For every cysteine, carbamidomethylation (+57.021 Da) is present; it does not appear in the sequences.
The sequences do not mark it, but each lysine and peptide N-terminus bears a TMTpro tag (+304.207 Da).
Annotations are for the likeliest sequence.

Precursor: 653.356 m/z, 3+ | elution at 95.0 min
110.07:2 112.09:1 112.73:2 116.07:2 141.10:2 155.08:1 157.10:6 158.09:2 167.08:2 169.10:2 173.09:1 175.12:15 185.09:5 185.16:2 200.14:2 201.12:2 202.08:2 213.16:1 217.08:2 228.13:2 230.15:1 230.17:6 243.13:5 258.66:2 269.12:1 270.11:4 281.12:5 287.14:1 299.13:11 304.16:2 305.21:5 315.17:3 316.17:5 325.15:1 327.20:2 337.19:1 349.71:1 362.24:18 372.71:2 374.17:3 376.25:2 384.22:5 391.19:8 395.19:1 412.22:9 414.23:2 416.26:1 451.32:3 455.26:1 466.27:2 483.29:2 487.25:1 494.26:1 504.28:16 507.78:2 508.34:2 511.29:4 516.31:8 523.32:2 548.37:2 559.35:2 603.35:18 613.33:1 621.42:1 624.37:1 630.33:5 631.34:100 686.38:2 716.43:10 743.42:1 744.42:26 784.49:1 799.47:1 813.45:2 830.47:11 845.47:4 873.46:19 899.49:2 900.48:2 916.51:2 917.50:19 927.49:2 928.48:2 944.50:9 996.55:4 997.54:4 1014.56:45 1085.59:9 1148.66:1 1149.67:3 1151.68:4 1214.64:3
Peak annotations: 112.09 R-NH3 immonium, 141.10 internal-AP-CO, 155.08 internal-PG, 157.10 internal-PS-CO, 158.09 y1-NH3, 167.08 internal-PS-H2O, 169.10 internal-AP, 175.12 y1, 185.09 internal-PS, 185.16 internal-LV-CO, 200.14 internal-NL-CO, 201.12 internal-IS, 202.08 internal-SN, 213.16 internal-LV, 217.08 internal-SE, 228.13 internal-NL, 243.13 internal-LE, 270.11 internal-PGD, 281.12 internal-PSN-H2O, 287.14 y2-NH3, 299.13 internal-PSN, 304.16 y2, 305.21 cleaved tag, 315.17 internal-SNL, 327.20 internal-NLV, 349.71 y6-H2O++, 362.24 b1, 374.17 y3-NH3, 391.19 y3, 412.22 internal-PSNL, 414.23 internal-SNLV, 487.25 y4-NH3, 504.28 y4, 507.78 y9++, 511.29 internal-PSNLV, 516.31 b3, 603.35 y5, 613.33 b4-H2O, 624.37 internal-PSNLVI, 631.34 b4, 716.43 y6, 744.42 b5, 813.45 y7-NH3, 830.47 y7, 845.47 a6, 873.46 b6, 899.49 y8-H2O, 900.48 y8-NH3, 916.51 a7, 917.50 y8, 944.50 b7, 996.55 y9-H2O, 997.54 y9-NH3, 1014.56 y9, 1085.59 y10, 1214.64 y11
Top hit: GPGDLEAPSNLVISER (confident)
Theoretical neutral mass: 1957.0441 Da; Matched intensity: 86%; Protein's organism: Homo sapiens; Neutral mass: 1957.046 Da

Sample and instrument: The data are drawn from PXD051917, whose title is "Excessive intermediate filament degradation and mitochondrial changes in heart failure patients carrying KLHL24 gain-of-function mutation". The origin of the sample is Homo sapiens. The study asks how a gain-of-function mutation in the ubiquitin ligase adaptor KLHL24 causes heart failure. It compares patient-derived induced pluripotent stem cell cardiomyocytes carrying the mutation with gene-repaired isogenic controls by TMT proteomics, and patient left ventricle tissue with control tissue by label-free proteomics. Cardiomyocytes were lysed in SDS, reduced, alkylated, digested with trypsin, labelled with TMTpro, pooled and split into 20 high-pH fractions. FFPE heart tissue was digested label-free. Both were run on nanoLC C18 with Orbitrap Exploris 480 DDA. Proteolysis was carried out with trypsin. Spectra from Orbitrap Exploris 480, fragmentation method HCD.